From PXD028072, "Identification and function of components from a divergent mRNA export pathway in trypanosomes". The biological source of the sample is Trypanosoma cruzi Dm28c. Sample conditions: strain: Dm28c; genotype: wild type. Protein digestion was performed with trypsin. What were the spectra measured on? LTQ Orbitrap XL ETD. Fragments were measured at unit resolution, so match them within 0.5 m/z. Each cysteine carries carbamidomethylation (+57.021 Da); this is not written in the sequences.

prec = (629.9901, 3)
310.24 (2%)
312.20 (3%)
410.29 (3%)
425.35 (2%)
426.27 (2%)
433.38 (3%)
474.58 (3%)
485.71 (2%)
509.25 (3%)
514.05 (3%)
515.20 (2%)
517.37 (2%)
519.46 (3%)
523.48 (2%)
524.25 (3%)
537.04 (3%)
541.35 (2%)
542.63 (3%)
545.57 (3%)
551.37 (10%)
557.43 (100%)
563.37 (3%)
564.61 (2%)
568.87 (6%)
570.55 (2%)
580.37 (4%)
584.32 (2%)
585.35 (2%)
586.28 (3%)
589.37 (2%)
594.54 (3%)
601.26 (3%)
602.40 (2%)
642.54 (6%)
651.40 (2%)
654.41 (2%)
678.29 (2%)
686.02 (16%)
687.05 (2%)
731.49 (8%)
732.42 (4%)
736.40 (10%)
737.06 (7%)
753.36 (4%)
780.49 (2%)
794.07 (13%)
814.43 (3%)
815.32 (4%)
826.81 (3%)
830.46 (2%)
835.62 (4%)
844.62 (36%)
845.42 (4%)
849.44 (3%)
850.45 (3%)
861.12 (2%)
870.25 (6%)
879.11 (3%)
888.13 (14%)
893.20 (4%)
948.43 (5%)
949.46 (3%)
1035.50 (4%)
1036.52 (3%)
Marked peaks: y4 at 426.27, y6 at 654.41, y7 at 753.36, y10(2+) at 519.46, y12(2+) at 642.54, y13(2+) at 686.02, y15(2+) at 794.07, y16(2+) at 844.62, y17(2+) at 888.13, y16-H2O(3+) at 557.43, y14(2+) or y7-NH3 at 736.40
Best candidate: LSTDTSFVNGIVLDHGGR
Estimated confidence: almost certain
Calculated monoisotopic mass: 1886.9486 Da; Bond coverage: 9 of 17; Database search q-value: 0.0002; Organism: Trypanosoma cruzi; Observed mass: 1886.948 Da